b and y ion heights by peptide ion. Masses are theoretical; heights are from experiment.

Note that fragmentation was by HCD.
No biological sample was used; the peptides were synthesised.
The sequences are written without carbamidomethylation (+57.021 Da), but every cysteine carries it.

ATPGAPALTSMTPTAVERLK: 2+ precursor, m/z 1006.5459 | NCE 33
147.113 0.03 y1
173.092 0.03 b2
327.166 0.15 b4
398.203 0.19 b5
416.298 0.12 y3
545.341 0.09 y4
566.293 0.03 b7
644.409 0.10 y5
667.361 0.03 y12 2+
679.377 0.04 b8
715.446 0.04 y6
723.903 0.04 y13 2+
807.948 0.78 y15 2+
843.466 0.10 y16 2+
913.547 0.77 y8
920.503 1.00 y18 2+
1014.594 0.40 y9
1145.635 0.20 y10
1232.667 0.45 y11
1333.714 0.57 y12
1446.798 0.11 y13
1517.836 0.04 y14
1614.888 0.37 y15

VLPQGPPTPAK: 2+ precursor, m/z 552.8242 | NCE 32
147.113 0.04 y1
213.160 0.07 b2
315.203 0.10 y3
398.222 0.02 y8 2+
446.748 1.00 y9 2+
503.290 0.03 y10 2+
513.303 0.01 y5
610.356 0.09 y6
667.377 0.34 y7
795.436 0.07 y8
892.489 0.30 y9

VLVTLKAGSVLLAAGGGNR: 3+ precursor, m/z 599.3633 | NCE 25
175.119 0.04 y1
213.160 0.25 b2
312.228 0.09 b3
346.183 0.03 y3
358.196 0.05 y8 2+
403.205 0.20 y4
413.276 0.04 b4
460.226 1.00 y5
484.811 0.08 b10 2+
531.263 0.76 y6
541.353 0.36 b11 2+
597.895 0.35 b12 2+
602.300 0.71 y7
633.413 0.21 b13 2+
654.455 0.04 b6
668.932 0.04 b14 2+
715.385 0.29 y8
742.931 0.12 y16 2+
782.513 0.04 b8
792.465 0.29 y17 2+
828.469 0.05 y9
869.545 0.10 b9
968.614 0.26 b10
1081.698 0.37 b11
1194.782 0.05 b12

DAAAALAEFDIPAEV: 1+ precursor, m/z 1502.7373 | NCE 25
329.146 0.05 b4
400.183 0.27 b5
415.219 0.22 y4
513.267 0.51 b6
528.303 0.06 y5
584.304 0.60 b7
713.346 0.68 b8
860.415 0.45 b9
975.442 1.00 b10
1088.526 0.43 b11

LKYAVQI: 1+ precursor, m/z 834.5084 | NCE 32
242.186 0.48 b2
260.160 0.37 y2
359.229 0.14 y3
405.250 0.44 b3
476.287 0.57 b4
575.355 1.00 b5
593.329 0.16 y5
703.414 0.48 b6
721.424 0.24 y6

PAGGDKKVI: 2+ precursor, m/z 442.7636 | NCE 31
132.102 0.28 y1
169.097 0.80 b2
226.119 0.26 b3
231.170 0.24 y2
283.140 0.13 b4
327.682 0.50 b7 2+
358.719 0.07 y7 2+
359.265 0.24 y3
377.216 1.00 b8 2+
394.237 0.23 y8 2+
398.167 0.41 b5
487.360 0.22 y4
526.262 0.23 b6
654.357 0.34 b7
716.430 0.64 y7
753.425 0.13 b8
787.467 0.79 y8

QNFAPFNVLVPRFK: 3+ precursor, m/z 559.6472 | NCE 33
147.113 0.02 y1
243.109 0.09 b2
274.171 0.06 y4 2+
294.181 0.01 y2
323.705 0.03 y5 2+
380.247 0.02 y6 2+
390.177 0.05 b3
429.782 0.02 y7 2+
450.282 0.02 y3
461.214 0.12 b4
486.803 0.03 y8 2+
547.335 1.00 y4
558.267 0.06 b5
560.337 0.06 y9 2+
608.864 0.41 y10 2+
644.382 0.12 y11 2+
646.404 0.57 y5
705.336 0.06 b6
717.916 0.02 y12 2+
759.488 0.86 y6
819.378 0.13 b7
858.556 0.18 y7
972.599 0.19 y8
1119.667 0.06 y9
1216.720 0.03 y10

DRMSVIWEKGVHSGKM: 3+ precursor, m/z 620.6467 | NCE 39
150.058 0.42 y1
272.135 0.13 b2
278.153 0.19 y2
280.136 0.04 y5 2+
335.175 0.12 y3
422.207 0.13 y4
490.208 0.24 b4
559.266 0.27 y5
589.276 0.91 b5
601.803 0.08 b10 2+
658.334 0.06 y6
702.360 1.00 b6
715.356 0.19 y7
719.867 0.08 b12 2+
843.451 0.21 y8
888.440 0.28 b7
972.493 0.13 y9
1017.482 0.20 b8
1158.572 0.06 y10

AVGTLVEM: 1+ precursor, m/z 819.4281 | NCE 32
150.058 0.05 y1
171.113 0.43 b2
228.134 0.20 b3
279.101 0.18 y2
329.182 0.86 b4
378.169 0.11 y3
442.266 1.00 b5
491.253 0.03 y4
541.334 0.18 b6
670.377 0.05 b7

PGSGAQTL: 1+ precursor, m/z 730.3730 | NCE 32
132.102 0.11 y1
155.081 0.21 b2
242.114 0.38 b3
299.135 0.43 b4
361.208 0.18 y3
370.172 0.93 b5
498.231 1.00 b6
599.278 0.27 b7

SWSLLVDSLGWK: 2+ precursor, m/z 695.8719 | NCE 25
147.113 0.07 y1
274.119 0.68 b2
333.192 0.05 y2
361.151 0.21 b3
390.214 0.10 y3
474.235 0.11 b4
503.298 0.03 y4
559.316 0.08 y10 2+
587.319 0.12 b5
590.330 0.11 y5
652.356 0.02 y11 2+
686.387 0.10 b6
705.357 0.40 y6
804.425 0.84 y7
917.509 0.68 y8
1030.593 0.28 y9
1058.552 0.02 b10
1117.625 1.00 y10
1244.631 0.01 b11

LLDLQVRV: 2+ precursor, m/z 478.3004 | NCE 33
118.086 0.11 y1
227.175 0.14 b2
274.187 0.06 y2
342.202 0.09 b3
373.256 0.08 y3
501.314 0.15 y4
614.398 0.31 y5
729.425 1.00 y6
842.509 0.28 y7